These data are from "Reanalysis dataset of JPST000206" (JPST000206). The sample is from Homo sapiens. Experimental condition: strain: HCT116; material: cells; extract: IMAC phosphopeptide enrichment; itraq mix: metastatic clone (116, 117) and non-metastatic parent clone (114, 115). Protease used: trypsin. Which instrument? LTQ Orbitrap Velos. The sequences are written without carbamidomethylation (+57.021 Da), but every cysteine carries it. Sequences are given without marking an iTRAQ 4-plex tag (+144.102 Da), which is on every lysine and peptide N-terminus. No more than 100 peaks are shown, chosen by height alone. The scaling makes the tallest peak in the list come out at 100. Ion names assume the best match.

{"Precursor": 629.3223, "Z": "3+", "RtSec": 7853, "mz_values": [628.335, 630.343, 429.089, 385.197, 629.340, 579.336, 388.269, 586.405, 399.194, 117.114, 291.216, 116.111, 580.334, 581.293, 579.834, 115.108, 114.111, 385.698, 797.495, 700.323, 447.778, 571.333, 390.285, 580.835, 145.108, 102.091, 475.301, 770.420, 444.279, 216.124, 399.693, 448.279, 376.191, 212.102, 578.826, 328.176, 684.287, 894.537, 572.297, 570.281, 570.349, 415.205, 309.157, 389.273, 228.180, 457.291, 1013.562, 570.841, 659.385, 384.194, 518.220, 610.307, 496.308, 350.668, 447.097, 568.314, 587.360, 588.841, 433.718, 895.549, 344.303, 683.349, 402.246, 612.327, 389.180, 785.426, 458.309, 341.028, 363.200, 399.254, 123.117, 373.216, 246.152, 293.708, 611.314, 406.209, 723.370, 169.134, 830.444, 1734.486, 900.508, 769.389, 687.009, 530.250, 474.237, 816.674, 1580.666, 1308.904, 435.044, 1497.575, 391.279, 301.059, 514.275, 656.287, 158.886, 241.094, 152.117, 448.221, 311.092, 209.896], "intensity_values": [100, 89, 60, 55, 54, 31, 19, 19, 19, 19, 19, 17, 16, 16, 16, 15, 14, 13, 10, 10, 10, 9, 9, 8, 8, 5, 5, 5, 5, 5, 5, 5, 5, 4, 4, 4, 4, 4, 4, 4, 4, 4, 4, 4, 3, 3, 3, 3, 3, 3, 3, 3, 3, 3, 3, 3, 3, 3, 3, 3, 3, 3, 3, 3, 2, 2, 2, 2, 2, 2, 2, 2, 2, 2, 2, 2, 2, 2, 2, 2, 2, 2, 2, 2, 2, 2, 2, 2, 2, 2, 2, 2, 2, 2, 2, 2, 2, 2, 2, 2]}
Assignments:
291.216 y(1)+
390.285 y(2)+
586.405 y(4)+
293.708 y(4)++
797.495 y(6)+
399.254 y(6)++
894.537 y(7)+
447.778 y(7)++
496.308 y(8)++
389.180 b(2)+
518.220 b(3)+
579.336 y(10)-H3PO4++
700.323 b(5)-H3PO4+
309.157 int(PPN)
406.209 int(PPPN)
145.108 intact tag
114.111 tag reporter
115.108 tag reporter
116.111 tag reporter
117.114 tag reporter
448.279 y(7)++ M+1
579.834 y(10)-H3PO4++ M+1
580.334 y(10)-H3PO4++ M+2
580.835 y(10)-H3PO4++ M+3
895.549 y(7)+ M+1
Suggested sequence: EDEIS[Phospho]PPPPNPVVK, probability 99%
Share of listed intensity explained: 29%; Bond coverage: 8 of 13; From protein: cAMP-dependent protein kinase type I-alpha regulatory subunit (PRKAR1A, P10644); Residues: 79-92; Protein's organism: Homo sapiens; Neutral mass: 1884.945 Da; Residues the ladder does not order: E1-D2, I4-P6, P9-N10, P11-V12